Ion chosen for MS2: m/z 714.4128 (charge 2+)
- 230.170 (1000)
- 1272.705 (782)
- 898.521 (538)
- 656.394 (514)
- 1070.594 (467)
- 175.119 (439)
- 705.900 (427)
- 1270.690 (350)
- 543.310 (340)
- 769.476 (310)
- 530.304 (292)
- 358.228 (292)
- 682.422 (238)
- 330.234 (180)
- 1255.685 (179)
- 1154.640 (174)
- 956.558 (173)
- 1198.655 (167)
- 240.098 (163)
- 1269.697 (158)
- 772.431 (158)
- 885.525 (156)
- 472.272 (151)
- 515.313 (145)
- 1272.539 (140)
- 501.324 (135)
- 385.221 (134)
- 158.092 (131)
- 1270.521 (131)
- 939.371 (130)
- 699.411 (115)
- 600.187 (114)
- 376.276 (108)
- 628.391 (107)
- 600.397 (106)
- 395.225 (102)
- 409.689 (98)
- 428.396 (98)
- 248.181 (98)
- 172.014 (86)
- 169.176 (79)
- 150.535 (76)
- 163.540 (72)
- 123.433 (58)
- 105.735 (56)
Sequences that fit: {"[+229.1629]-QNALLEQQVR": "firm"}
PTMs: a TMT 6/10/11-plex tag on the N-terminus
Elemental formula: C58[13C]4H107N18[15N]O19
Matched intensity: 59%
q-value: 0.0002
Source protein: Protein max (MAX, A0A8C0YQV2)
Protein positions: 91-100
Protein's organism: Canis lupus
Order not fixed by the main ion series: none
Annotation:
m/z 158.092: y1-NH3
m/z 175.119: y1
m/z 230.170: tag ion
m/z 330.234: a1
m/z 358.228: b1
m/z 385.221: y3-NH3
m/z 472.272: b2
m/z 515.313: a3
m/z 530.304: y4
m/z 543.310: b3
m/z 656.394: b4
m/z 705.900: p-NH3(2+)
m/z 769.476: b5
m/z 772.431: y6
m/z 898.521: b6
m/z 956.558: y8
m/z 1070.594: y9
m/z 1154.640: b8

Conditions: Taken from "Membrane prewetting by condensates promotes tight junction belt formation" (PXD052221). Taxon: Canis lupus familiaris. Protein digestion was performed with trypsin. Recorded on Orbitrap Fusion Lumos.